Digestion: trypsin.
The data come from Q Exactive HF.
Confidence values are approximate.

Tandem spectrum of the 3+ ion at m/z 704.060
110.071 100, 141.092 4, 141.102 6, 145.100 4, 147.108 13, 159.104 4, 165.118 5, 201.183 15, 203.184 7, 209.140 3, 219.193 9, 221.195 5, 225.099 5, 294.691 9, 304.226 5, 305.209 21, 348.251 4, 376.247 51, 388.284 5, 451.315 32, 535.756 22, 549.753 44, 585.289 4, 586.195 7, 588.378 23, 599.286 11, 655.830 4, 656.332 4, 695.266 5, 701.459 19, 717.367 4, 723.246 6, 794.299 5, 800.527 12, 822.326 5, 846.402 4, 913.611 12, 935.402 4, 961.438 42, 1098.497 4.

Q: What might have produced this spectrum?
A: [iTRAQ8plex]-APDEEDHVLVLHK[iTRAQ8plex]
P(correct): 0.99
Runners-up: nothing close

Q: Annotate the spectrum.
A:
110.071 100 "imm. H", 141.092 4 "unknown", 141.102 6 "unknown", 145.100 4 "unknown", 147.108 13 "unknown", 159.104 4 "unknown", 165.118 5 "unknown", 201.183 15 "unknown", 203.184 7 "unknown", 209.140 3 "unknown", 219.193 9 "unknown", 221.195 5 "unknown", 225.099 5 "unknown", 294.691 9 "y2++", 304.226 5 "unknown", 305.209 21 "whole tag", 348.251 4 "a1", 376.247 51 "b1", 388.284 5 "unknown", 451.315 32 "y1", 535.756 22 "unknown", 549.753 44 "b7++", 585.289 4 "unknown", 586.195 7 "int(PDEED)", 588.378 23 "y2", 599.286 11 "b8++", 655.830 4 "b9++", 656.332 4 "b9++ isotope", 695.266 5 "unknown", 701.459 19 "y3", 717.367 4 "b4", 723.246 6 "unknown", 794.299 5 "unknown", 800.527 12 "y4", 822.326 5 "unknown", 846.402 4 "unknown", 913.611 12 "y5", 935.402 4 "unknown", 961.438 42 "b6", 1098.497 4 "b7".

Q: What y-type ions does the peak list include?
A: y1, y2, y3, y4 and y5.